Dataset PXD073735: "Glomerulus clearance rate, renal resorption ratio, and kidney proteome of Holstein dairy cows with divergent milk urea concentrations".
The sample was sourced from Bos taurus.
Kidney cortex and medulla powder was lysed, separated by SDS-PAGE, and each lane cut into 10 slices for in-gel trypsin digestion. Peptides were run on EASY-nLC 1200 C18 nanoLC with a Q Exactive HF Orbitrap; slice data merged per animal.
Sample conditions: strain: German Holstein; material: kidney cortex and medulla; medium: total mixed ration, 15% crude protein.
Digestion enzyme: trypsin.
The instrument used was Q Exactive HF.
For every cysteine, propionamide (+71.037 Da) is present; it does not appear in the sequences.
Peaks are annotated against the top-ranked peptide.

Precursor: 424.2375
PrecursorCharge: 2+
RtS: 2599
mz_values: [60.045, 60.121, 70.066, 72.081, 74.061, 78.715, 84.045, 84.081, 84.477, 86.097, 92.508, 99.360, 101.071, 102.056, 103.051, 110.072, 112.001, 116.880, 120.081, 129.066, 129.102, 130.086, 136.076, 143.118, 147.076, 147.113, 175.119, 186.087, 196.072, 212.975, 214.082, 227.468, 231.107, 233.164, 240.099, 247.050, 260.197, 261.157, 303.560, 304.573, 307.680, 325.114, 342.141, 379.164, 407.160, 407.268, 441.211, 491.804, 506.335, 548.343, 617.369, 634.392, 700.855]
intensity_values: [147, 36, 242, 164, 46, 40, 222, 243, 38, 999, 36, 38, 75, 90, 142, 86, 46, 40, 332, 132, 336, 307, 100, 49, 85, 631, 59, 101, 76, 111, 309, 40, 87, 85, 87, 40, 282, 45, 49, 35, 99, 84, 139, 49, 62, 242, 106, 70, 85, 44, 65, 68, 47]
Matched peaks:
147.113 y1
260.197 y2
407.268 y3
506.335 y4
634.392 y5
214.082 b2
342.141 b3
441.211 b4
129.102 y1-H2O
130.086 y1-NH3
617.369 y5-NH3
196.072 b2-H2O
325.114 b3-NH3
186.087 a2
233.164 internal FL-CO
261.157 internal FL
72.081 immonium V
84.045 immonium Q-NH3
84.081 immonium K-NH3
86.097 immonium L/I
101.071 immonium Q
120.081 immonium F
Peptide call: (+27.99)-GQQVFLK
Reliability: 0.85
Could also be: none close
Monoisotopic mass: 846.4600 Da
Error: +0.6 ppm
Bond coverage: 5 of 6
Neutral mass: 846.460 Da
Order taken from the database: G1-Q2